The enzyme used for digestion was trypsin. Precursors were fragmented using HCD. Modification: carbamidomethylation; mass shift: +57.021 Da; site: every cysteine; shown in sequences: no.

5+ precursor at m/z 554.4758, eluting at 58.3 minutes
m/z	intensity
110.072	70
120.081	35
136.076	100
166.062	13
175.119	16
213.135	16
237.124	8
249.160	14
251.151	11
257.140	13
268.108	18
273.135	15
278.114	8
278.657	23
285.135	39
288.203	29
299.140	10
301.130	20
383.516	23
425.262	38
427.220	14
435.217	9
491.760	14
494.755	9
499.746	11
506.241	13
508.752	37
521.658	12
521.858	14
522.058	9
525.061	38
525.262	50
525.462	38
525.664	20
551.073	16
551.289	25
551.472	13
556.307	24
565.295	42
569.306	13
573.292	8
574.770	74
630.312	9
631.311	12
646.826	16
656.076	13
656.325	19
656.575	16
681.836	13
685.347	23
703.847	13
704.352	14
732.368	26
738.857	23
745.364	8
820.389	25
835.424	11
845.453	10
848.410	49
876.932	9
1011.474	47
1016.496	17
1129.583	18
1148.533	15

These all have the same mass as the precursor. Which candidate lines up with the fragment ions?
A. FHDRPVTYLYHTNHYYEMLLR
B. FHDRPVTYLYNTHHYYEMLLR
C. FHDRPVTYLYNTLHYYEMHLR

C.

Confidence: near certain, 99%
Matched peaks:
mz,ion
110.072,immonium H
120.081,immonium F
136.076,immonium Y
175.119,y1
213.135,y3++
251.151,int LH
257.140,a2
273.135,int HY-CO
278.114,int YN
278.657,y4++
285.135,b2
288.203,y2
301.130,int HY
383.516,y8+++
425.262,y3
427.220,b7++
499.746,b8-H2O++
506.241,y7++
508.752,b8++
525.061,y20^5
525.262,y20^5 isotope
525.462,y20^5 2nd isotope
525.664,y20^5 3rd isotope
551.073,prec-NH3^5
556.307,y4
565.295,b9++
574.770,y8++
631.311,y9++
646.826,b10++
681.836,y10++
685.347,y5
703.847,b11++
704.352,b11++ isotope
738.857,y11++
745.364,b12-H2O++
820.389,y12++
835.424,b7-H2O
848.410,y6
876.932,y13++
1011.474,y7
1016.496,b8
1129.583,b9
1148.533,y8